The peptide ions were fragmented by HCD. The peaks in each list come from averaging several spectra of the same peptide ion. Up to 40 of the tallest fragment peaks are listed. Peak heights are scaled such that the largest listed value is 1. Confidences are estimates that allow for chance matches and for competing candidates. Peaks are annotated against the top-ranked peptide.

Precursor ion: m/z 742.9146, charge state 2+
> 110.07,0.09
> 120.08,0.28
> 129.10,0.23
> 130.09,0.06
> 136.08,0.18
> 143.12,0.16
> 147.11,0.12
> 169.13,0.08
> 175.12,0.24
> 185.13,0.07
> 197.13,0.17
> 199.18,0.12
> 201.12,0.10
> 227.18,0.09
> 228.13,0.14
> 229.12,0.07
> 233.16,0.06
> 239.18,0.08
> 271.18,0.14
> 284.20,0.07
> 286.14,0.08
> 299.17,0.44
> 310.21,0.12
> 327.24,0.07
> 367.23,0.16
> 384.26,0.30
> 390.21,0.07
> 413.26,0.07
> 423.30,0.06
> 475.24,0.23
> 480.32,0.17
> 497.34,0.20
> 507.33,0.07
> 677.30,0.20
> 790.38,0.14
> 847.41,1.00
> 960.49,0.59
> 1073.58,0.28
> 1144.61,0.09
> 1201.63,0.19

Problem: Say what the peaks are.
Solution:
  175.12 y1
  475.24 y3
  677.30 y5
  790.38 y6
  847.41 y7
  960.49 y8
  1073.58 y9
  1144.61 y10
  1201.63 y11
  284.20 b3
  507.33 b6-H2O
  143.12 a2
  185.13 internal AL
  199.18 internal LI-CO
  201.12 internal LS
  227.18 internal LI
  228.13 internal GLG
  299.17 internal GLGA

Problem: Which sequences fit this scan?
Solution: IGLGALIGLSDNWR, probability 99%